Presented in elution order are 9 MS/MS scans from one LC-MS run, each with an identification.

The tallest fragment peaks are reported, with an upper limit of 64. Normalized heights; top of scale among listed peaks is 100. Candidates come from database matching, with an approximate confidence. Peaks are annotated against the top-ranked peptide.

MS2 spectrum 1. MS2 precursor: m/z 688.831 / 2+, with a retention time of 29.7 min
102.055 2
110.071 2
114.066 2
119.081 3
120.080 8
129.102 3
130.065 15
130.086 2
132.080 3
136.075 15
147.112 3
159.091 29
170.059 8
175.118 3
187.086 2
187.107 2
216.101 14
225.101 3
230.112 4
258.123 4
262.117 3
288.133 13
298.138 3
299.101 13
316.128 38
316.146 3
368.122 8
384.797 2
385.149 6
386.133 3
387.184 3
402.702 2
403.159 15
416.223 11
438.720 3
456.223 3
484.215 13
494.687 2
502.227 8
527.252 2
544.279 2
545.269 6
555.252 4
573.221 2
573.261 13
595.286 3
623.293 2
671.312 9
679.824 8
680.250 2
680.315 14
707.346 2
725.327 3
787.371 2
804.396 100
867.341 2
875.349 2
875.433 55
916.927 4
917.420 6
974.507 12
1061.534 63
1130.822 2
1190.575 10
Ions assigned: 175.118 y_1+ +R, 416.223 y_4+ +GPS, 544.279 y_5+ +Q, 707.346 y_6+ +Y, 804.396 y_7+ +P, 402.702 y_7++, 875.433 y_8+ +A, 974.507 y_9+ +V, 1061.534 y_10+ +S, 1190.575 y_11+ +E, 316.128 b_2+ +WE, 403.159 b_3+ +S, 502.227 b_4+ +V, 573.261 b_5+ +A, 527.252 y_5-NH3+, 787.371 y_7-NH3+, 385.149 b_3-H2O+, 484.215 b_4-H2O+, 555.252 b_5-H2O+, 288.133 a_2+, 545.269 a_5+, 679.824 precursor-H2O++, 680.315 precursor-NH3++, 187.107 SV internal, 298.138 ESV-H2O internal, 316.146 ESV internal, 387.184 ESVA internal, 102.055 E immonium, 136.075 Y immonium, 159.091 W immonium
Possible identities:
- WESVAPYQGPSR - high

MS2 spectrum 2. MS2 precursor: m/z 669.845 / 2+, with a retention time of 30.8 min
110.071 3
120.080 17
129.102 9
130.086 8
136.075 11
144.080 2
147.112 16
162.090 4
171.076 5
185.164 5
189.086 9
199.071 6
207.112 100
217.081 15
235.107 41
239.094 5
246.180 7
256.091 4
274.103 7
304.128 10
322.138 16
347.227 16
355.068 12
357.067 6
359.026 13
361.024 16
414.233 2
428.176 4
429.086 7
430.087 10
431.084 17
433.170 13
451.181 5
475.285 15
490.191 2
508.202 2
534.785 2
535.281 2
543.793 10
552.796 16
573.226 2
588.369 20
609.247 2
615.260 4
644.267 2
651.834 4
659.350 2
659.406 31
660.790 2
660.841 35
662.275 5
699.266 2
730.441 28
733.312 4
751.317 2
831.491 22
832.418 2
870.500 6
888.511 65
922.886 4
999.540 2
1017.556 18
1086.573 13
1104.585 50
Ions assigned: 147.112 y_1+ +K, 246.180 y_2+ +V, 347.227 y_3+ +T, 475.285 y_4+ +Q, 588.369 y_5+ +L, 659.406 y_6+ +A, 730.441 y_7+ +A, 831.491 y_8+ +T, 888.511 y_9+ +G, 1017.556 y_10+ +E, 1104.585 y_11+ +S, 552.796 y_11++, 235.107 b_2+ +SF, 322.138 b_3+ +S, 451.181 b_4+ +E, 508.202 b_5+ +G, 609.247 b_6+ +T, 751.317 b_8+ +AA, 129.102 y_1-H2O+, 130.086 y_1-NH3+, 870.500 y_9-H2O+, 999.540 y_10-H2O+, 1086.573 y_11-H2O+, 543.793 y_11-H2O++, 304.128 b_3-H2O+, 433.170 b_4-H2O+, 490.191 b_5-H2O+, 662.275 b_7-H2O+, 733.312 b_8-H2O+, 207.112 a_2+, 660.841 precursor-H2O++, 189.086 SE-CO internal, 199.071 SE-H2O internal, 217.081 SE internal, 256.091 SEG-H2O internal, 274.103 SEG internal, 414.233 ALQT internal, 120.080 F immonium
Possible identities:
- SFSEGTAALQTVK - high

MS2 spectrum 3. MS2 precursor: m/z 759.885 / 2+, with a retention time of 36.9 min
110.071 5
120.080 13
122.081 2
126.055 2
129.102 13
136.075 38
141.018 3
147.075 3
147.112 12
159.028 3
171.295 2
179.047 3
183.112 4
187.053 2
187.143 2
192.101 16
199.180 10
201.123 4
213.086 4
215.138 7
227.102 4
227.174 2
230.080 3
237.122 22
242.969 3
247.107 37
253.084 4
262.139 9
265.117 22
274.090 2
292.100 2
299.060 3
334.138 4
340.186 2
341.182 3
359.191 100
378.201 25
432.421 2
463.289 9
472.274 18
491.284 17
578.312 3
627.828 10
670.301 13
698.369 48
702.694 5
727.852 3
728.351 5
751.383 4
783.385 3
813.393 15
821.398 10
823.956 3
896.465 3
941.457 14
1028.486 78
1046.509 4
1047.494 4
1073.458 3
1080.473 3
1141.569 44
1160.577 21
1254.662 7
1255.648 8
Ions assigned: 147.112 y_1+ +K, 262.139 y_2+ +D, 359.191 y_3+ +P, 472.274 y_4+ +L, 698.369 y_6+ +PE, 813.393 y_7+ +D, 941.457 y_8+ +Q, 1028.486 y_9+ +S, 1141.569 y_10+ +L, 1254.662 y_11+ +I, 627.828 y_11++, 265.117 b_2+ +YT, 378.201 b_3+ +I, 491.284 b_4+ +L, 578.312 b_5+ +S, 821.398 b_7+ +QD, 1047.494 b_9+ +PE, 1160.577 b_10+ +L, 129.102 y_1-H2O+, 341.182 y_3-H2O+, 247.107 b_2-H2O+, 237.122 a_2+, 463.289 a_4+, 183.112 LS-H2O internal, 187.143 TI-CO internal, 199.180 IL-CO internal, 201.123 LS internal, 213.086 DP internal, 215.138 TI internal, 227.102 PE internal, 227.174 IL internal, 340.186 PEL internal, 136.075 Y immonium
Possible identities:
- YTILSQDPELPDK - high

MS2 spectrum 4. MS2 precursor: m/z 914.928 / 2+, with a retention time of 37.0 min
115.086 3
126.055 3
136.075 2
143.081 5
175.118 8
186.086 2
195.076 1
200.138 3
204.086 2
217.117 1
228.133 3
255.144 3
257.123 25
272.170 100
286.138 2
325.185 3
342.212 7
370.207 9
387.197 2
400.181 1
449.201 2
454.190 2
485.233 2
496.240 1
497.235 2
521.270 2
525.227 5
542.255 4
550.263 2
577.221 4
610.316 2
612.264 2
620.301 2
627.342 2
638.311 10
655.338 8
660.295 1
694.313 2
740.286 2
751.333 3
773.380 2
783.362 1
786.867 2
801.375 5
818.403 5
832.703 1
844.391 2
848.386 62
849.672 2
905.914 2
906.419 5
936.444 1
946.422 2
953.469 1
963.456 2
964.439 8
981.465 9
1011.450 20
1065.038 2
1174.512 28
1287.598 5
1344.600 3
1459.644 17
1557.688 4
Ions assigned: 175.118 y_1+ +R, 272.170 y_2+ +P, 387.197 y_3+ +D, 550.263 y_4+ +Y, 694.313 y_6+ +GS, 751.333 y_7+ +G, 848.386 y_8+ +P, 1011.450 y_9+ +Y, 1174.512 y_10+ +Y, 1287.598 y_11+ +I, 1459.644 y_13+ +N[Deamidated]G, 786.867 y_14++ +L, 143.081 b_2+ +AA, 257.123 b_3+ +N, 370.207 b_4+ +L, 485.233 b_5+ +N[Deamidated], 542.255 b_6+ +G, 655.338 b_7+ +I, 818.403 b_8+ +Y, 981.465 b_9+ +Y, 1557.688 b_15+, 255.144 y_2-NH3+, 525.227 b_6-NH3+, 638.311 b_7-NH3+, 801.375 b_8-NH3+, 963.456 b_9-H2O+, 964.439 b_9-NH3+, 115.086 a_2+, 342.212 a_4+, 627.342 a_7+, 953.469 a_9+, 905.914 precursor-H2O++, 906.419 precursor-NH3++, 186.086 AN internal, 200.138 NL-CO internal, 228.133 NL internal, 286.138 LN[Deamidated]G internal, 400.181 NLN[Deamidated]G internal, 449.201 N[Deamidated]GIY internal, 497.235 GIYY internal, 577.221 PGGSYD internal, 136.075 Y immonium
Possible identities:
- AANLN[Deamidated]GIYYPGGSYDPR - high

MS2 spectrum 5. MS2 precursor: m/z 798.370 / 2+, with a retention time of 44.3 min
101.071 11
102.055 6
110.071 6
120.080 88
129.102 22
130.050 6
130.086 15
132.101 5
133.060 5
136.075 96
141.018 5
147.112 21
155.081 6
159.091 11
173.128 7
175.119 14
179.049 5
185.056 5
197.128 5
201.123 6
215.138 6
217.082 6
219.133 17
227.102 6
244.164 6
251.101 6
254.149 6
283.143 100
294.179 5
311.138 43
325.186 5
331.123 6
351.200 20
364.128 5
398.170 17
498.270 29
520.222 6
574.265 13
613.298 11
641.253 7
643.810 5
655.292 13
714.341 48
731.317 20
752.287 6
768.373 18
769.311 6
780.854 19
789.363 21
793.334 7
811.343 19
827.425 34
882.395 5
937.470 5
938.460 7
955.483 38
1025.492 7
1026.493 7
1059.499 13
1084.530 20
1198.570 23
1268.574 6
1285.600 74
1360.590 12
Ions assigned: 147.112 y_1+ +K, 294.179 y_2+ +F, 351.200 y_3+ +G, 498.270 y_4+ +F, 613.298 y_5+ +D, 714.341 y_6+ +T, 827.425 y_7+ +I, 955.483 y_8+ +Q, 1084.530 y_9+ +E, 1198.570 y_10+ +N, 1285.600 y_11+ +S, 311.138 b_2+ +FY, 398.170 b_3+ +S, 641.253 b_5+ +NE, 769.311 b_6+ +Q, 882.395 b_7+ +I, 129.102 y_1-H2O+, 130.086 y_1-NH3+, 937.470 y_8-H2O+, 938.460 y_8-NH3+, 1268.574 y_11-NH3+, 752.287 b_6-NH3+, 283.143 a_2+, 789.363 precursor-H2O++, 197.128 IT-H2O internal, 215.138 IT internal, 217.082 TD internal, 251.101 YS internal, 331.123 SNE internal, 101.071 Q immonium, 102.055 E immonium, 120.080 F immonium, 136.075 Y immonium
Possible identities:
- FYSNEQITDFGFK - high

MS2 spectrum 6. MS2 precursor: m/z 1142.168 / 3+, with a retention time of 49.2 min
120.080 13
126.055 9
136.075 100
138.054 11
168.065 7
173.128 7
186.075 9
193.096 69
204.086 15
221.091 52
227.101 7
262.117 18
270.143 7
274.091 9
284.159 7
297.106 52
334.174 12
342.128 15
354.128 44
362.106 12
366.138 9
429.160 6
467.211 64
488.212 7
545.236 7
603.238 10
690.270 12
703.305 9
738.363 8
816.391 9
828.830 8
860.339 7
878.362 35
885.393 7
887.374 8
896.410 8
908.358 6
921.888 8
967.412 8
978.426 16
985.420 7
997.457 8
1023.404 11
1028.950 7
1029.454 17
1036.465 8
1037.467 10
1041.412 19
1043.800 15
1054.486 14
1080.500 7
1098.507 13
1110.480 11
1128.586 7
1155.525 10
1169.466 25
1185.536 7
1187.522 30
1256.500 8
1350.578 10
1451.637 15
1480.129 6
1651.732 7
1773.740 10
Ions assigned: 297.106 y_2+ +YD, 354.128 y_3+ +G, 467.211 y_4+ +L, 738.363 y_7+ +TGI, 885.393 y_8+ +M[Oxidation], 1029.454 y_10+ +GS, 1187.522 y_12+ +GT, 1350.578 y_13+ +Y, 1451.637 y_14+ +T, 1651.732 y_16+ +SI, 262.117 b_2+ +FN, 488.212 b_4+ +PE, 603.238 b_5+ +D, 690.270 b_6+ +S, 1041.412 b_9+ +STY, 1169.466 b_10+ +Q, 1256.500 b_11+ +S, 1773.740 b_16+, 860.339 b_8-H2O+, 1023.404 b_9-H2O+, 193.096 YG-CO internal, 221.091 YG internal, 227.101 PE internal, 334.174 LGY internal, 342.128 PED internal, 429.160 PEDS internal, 120.080 F immonium, 136.075 Y immonium
Possible identities:
- FNPEDSSTYQSTSETVSITYGTGSM[Oxidation]TGILGYD - high

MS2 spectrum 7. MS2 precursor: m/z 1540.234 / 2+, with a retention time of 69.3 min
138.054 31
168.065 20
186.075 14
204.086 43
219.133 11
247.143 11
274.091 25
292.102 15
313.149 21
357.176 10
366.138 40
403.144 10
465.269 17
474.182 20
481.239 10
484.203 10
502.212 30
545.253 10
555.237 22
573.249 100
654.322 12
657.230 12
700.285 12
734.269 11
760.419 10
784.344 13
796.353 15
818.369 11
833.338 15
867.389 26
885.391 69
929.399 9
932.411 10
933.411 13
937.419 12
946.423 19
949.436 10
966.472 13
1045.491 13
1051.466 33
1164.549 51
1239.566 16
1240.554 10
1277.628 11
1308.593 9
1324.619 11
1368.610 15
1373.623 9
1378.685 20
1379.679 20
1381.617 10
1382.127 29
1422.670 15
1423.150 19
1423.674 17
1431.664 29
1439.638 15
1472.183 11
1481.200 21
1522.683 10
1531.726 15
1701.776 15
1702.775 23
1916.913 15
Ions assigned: 219.133 y_2+ +VT, 465.269 y_4+ +FV, 937.419 y_9+, 1051.466 y_10+ +N, 1164.549 y_11+ +L, 1277.628 y_12+ +I, 1378.685 y_13+ +T, 502.212 b_5+, 573.249 b_6+ +A, 784.344 b_8+ +PN, 885.391 b_9+ +T, 1239.566 b_12+ +PAW, 1368.610 b_13+ +E, 1439.638 b_14+ +A, 1701.776 b_16+ +VY, 484.203 b_5-H2O+, 555.237 b_6-H2O+, 867.389 b_9-H2O+, 545.253 a_6+, 247.143 FV internal, 313.149 PNT internal, 403.144 TDAD internal, 481.239 PNTPA internal, 654.322 PAWEAV internal, 1379.679 y_13+ isotope, 1702.775 b_16+ isotope
Possible identities:
- VTDADAPNTPAWEAVYTILNDDGGQFVVT - high

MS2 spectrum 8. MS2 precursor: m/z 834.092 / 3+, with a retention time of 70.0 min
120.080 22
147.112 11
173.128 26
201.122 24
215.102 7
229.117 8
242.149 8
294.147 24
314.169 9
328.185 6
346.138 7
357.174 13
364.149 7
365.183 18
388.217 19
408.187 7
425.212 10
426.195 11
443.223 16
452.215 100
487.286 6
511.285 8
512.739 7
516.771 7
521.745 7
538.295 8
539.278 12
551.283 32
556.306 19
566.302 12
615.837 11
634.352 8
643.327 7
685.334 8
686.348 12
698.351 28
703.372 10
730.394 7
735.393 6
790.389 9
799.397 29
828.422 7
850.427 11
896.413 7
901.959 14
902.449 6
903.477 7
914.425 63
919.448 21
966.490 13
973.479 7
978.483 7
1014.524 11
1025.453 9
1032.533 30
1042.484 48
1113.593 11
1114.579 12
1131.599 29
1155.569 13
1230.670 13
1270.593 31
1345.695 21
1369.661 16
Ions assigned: 147.112 y_1+ +K, 294.147 y_2+ +M[Oxidation], 365.183 y_3+ +A, 452.215 y_4+ +S, 551.283 y_5+ +V, 698.351 y_6+ +F, 799.397 y_7+ +T, 914.425 y_8+ +D, 1042.484 y_9+ +Q, 521.745 y_9++, 1155.569 y_10+ +L, 1270.593 y_11+ +D, 1369.661 y_12+ +V, 685.334 y_12++, 201.122 b_2+ +SL, 443.223 b_5+ +GNA, 556.306 b_6+ +L, 703.372 b_7+ +F, 919.448 b_9+ +TD, 1032.533 b_10+ +L, 1131.599 b_11+ +V, 1230.670 b_12+ +V, 1345.695 b_13+ +D, 388.217 y_4-CH4SO+, 487.286 y_5-CH4SO+, 634.352 y_6-CH4SO+, 850.427 y_8-CH4SO+, 896.413 y_8-H2O+, 978.483 y_9-CH4SO+, 1025.453 y_9-NH3+, 512.739 y_9-H2O++, 425.212 b_5-H2O+, 426.195 b_5-NH3+, 538.295 b_6-H2O+, 539.278 b_6-NH3+, 686.348 b_7-NH3+, 1014.524 b_10-H2O+, 1113.593 b_11-H2O+, 1114.579 b_11-NH3+, 173.128 a_2+, 215.102 VD internal, 229.117 DL internal, 242.149 LQ internal, 314.169 VVD internal, 328.185 DLV internal, 346.138 FTD-H2O internal, 357.174 DLQ internal, 364.149 FTD internal, 120.080 F immonium
Possible identities:
- SLGNALFTDLVVDLQDTFVSAM[Oxidation]K - high

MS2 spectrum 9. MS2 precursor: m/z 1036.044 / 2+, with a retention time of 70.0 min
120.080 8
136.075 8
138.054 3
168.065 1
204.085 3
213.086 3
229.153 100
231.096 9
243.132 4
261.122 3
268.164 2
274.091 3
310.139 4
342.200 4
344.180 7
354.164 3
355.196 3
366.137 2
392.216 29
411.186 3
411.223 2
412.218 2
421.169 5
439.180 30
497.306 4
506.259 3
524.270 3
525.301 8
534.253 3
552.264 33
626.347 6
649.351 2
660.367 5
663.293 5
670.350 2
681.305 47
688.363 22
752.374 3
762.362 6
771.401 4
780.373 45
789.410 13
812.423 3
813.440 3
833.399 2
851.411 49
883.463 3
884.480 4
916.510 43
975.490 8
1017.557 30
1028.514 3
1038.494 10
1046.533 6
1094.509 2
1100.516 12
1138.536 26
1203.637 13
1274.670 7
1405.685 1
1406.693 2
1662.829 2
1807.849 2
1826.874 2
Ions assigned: 229.153 y_2+ +PL, 392.216 y_3+ +Y, 649.351 y_6+ +SGI, 916.510 y_9+ +PGL, 1017.557 y_10+ +T, 1203.637 y_11+ +W, 1274.670 y_12+ +A, 310.139 b_3-NH3+, 439.180 b_4-NH3+, 552.264 b_5-NH3+, 681.305 b_6-NH3+, 780.373 b_7-NH3+, 851.411 b_8-NH3+, 1138.536 b_10-NH3+, 1405.685 b_13-NH3+, 1662.829 b_16-NH3+, 213.086 TE-H2O internal, 231.096 TE internal, 243.132 EL internal, 261.122 YP internal, 268.164 PGL internal, 342.200 LEV internal, 344.180 TEL internal, 355.196 PGLS internal, 412.218 PGLSG internal, 525.301 PGLSGI internal, 136.075 Y immonium, 1406.693 b_13-NH3+ isotope
Possible identities:
- QPTELEVAWTPGLSGIYPL - fairly high

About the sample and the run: Taxon: Homo sapiens. The study characterizes chondroitin sulfate linkage and heavy-chain cross-linkage region glycopeptides of the inter-alpha-trypsin inhibitor complex (bikunin) from human plasma, urine and cerebrospinal fluid. Tryptic glycopeptides were enriched by strong anion exchange with stepwise NaCl elution, partially depolymerized with chondroitinase ABC, and analyzed by LC-MS/MS under varying HCD conditions, including sodium adduct analysis and beta elimination. Sample details: material: urine. Fragmentation: HCD.